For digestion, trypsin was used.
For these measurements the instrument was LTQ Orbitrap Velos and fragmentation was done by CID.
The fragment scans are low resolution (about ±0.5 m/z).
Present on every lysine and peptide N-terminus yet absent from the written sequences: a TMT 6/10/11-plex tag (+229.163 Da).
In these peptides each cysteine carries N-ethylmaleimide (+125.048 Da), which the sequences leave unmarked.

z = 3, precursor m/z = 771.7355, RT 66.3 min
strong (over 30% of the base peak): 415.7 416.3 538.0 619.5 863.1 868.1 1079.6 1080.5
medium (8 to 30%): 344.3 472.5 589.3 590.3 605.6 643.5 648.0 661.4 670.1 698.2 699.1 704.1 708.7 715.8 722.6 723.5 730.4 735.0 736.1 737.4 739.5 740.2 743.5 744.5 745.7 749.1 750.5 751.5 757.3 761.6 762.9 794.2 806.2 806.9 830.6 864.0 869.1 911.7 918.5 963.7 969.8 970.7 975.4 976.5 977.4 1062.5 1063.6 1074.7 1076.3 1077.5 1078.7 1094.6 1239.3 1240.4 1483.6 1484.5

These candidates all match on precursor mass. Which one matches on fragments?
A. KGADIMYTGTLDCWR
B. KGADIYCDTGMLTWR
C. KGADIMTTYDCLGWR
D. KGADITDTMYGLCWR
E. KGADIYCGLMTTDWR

A

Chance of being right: 99%
Fragment matches:
415.7: b4^2+
863.1: b12^2+
538.0: b6^2+
619.5: b7^2+
589.3: y3
749.1: b10^2+
670.1: b8^2+
975.4: y7
472.5: b5^2+
1483.6: y11
977.4: b13^2+
1484.5: y11 isotope
1076.3: y8
976.5: y7 isotope
1074.7: b6
830.6: b4
704.1: y4
918.5: y6